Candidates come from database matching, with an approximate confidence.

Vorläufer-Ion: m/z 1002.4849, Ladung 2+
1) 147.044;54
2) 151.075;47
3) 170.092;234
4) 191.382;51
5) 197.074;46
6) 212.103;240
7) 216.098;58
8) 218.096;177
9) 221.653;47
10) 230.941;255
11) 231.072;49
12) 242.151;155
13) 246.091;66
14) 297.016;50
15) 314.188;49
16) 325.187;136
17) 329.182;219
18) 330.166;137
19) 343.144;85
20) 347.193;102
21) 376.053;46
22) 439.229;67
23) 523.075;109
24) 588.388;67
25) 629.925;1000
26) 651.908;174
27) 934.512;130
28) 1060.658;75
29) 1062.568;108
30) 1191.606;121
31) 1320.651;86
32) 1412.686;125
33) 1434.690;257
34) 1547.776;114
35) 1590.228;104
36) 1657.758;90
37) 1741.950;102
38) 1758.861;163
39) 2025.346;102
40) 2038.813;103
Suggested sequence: NMPNLNEEQRNGFIQSL (high)
Mods: none
Molecular formula: C84H134N26O29S
Error: +1.1 ppm
Intensity explained: 38%
Backbone bonds with an ion: 9 of 16
Species: Staphylococcus aureus
Fragment matches: 1434.690 -> y12, 329.182 -> y3-H2O, 218.096 -> a2, 1758.861 -> y15, 330.166 -> y3-NH3, 325.187 -> internal-PNL, 934.512 -> y8, 1191.606 -> y10, 1547.776 -> y13, 1062.568 -> y9, 347.193 -> y3, 1657.758 -> b14, 1320.651 -> y11, 343.144 -> b3, 439.229 -> internal-PNLN, 246.091 -> b2

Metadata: The origin of the sample is Homo sapiens. Experimental condition: material: leukemic blasts; clinical group: acute myeloid leukemia; extract: MHC class I peptides. Prep note: protease digestion skipped. The mass spectrometer used for acquisition was Q Exactive HF.